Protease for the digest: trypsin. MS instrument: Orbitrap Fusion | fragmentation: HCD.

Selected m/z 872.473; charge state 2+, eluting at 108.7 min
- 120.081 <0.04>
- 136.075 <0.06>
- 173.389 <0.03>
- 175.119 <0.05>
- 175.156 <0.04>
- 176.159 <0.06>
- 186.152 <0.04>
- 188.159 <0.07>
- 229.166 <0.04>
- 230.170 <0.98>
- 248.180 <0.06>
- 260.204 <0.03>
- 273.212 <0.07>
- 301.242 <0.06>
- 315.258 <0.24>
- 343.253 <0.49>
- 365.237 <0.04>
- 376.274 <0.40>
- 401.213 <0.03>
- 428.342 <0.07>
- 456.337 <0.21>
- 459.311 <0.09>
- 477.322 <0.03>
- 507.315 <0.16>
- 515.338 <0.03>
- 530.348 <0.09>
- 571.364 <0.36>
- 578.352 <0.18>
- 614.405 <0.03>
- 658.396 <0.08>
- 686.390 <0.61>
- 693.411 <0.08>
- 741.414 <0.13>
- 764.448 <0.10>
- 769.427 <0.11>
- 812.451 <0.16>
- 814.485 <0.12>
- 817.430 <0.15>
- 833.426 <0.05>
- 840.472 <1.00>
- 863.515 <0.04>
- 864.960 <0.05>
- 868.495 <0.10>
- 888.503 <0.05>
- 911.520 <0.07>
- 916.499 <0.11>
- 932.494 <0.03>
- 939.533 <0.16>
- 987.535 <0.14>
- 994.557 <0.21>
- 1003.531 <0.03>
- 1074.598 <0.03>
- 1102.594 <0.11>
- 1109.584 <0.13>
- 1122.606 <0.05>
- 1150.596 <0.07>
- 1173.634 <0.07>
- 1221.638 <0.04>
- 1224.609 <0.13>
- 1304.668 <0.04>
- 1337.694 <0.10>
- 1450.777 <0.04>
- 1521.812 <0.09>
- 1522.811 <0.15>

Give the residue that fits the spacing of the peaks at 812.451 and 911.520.
They sit 99.069 apart, and that matches valine (V) (residue mass 99.068).

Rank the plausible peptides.
[+229.1629]-LIDDM[+15.9949]VAYAMK[+229.1629]
Probability: 0.99

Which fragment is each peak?
136.075 [immonium Y], 230.170 [intact tag], 315.258 [a1], 343.253 [b1], 376.274 [y1], 428.342 [a2], 456.337 [b2], 507.315 [y2], 571.364 [b3], 578.352 [y3], 658.396 [a4], 686.390 [b4], 741.414 [y4], 769.427 [b5-CH4SO], 812.451 [y5], 833.426 [b5], 840.472 [precursor-CH4SO++], 868.495 [b6-CH4SO], 911.520 [y6], 932.494 [b6], 939.533 [b7-CH4SO], 994.557 [y7-CH4SO], 1003.531 [b7], 1102.594 [b8-CH4SO], 1109.584 [y8-CH4SO], 1173.634 [b9-CH4SO], 1224.609 [y9-CH4SO], 1304.668 [b10-CH4SO], 1337.694 [y10-CH4SO]

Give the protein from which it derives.
Isocitrate dehydrogenase [NADP] (Idh, B7Z0E0), residues 311 to 321 (shared; other genes: 1).

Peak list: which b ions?
b1, b2, b3, b4, b5, b6 and b7.